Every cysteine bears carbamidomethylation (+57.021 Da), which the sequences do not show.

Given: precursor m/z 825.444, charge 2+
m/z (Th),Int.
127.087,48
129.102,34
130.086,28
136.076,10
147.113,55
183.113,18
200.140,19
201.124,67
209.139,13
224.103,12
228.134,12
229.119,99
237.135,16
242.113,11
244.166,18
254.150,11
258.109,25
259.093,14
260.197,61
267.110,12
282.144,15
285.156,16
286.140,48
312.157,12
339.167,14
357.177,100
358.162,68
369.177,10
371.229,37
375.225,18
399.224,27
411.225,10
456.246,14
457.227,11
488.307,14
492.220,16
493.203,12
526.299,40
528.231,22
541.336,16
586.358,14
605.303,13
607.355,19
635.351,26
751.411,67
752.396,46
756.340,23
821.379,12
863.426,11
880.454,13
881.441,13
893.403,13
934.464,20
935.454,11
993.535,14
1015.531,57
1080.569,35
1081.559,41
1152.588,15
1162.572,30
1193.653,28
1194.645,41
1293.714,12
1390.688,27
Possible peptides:
* VEQVLSLEPQ(+0.98)HELK (95%)
Modified residues: deamidation on Q10 | Calculated mass: 1648.8672 Da | Share of listed intensity explained: 48% | Bond coverage: 9 of 13 | From protein: Vesicle-associated membrane protein-associated protein B/C (VAPB, O95292) | Observed mass: 1648.873 Da | Residues whose order the peaks leave open: V1-E2, S6-L7, P9-Q10, H11-E12
Fragment annotation: 147.113: y1; 260.197: y2; 526.299: y4; 752.396: y6; 881.441: y7; 1081.559: y9; 1194.645: y10; 1293.714: y11; 229.119: b2; 357.177: b3; 456.246: b4; 1390.688: b12; 129.102: y1-H2O; 130.086: y1-NH3; 371.229: y3-H2O; 863.426: y7-H2O; 339.167: b3-H2O; 201.124: a2; 200.140: internal-QV-CO; 228.134: internal-QV; 258.109: internal-EQ; 267.110: internal-Q(+0.98)H; 493.203: internal-EPQ(+0.98)H

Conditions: Source species: Homo sapiens. Sample details: clinical group: histologically normal; time: fetal; material: brain; extract: basic reversed-phase peptide fractionation; method: basic reversed-phase fractionation, LTQ Orbitrap Elite; fraction: 03. Protease for the digest: trypsin. The technique used to fragment the peptides was HCD.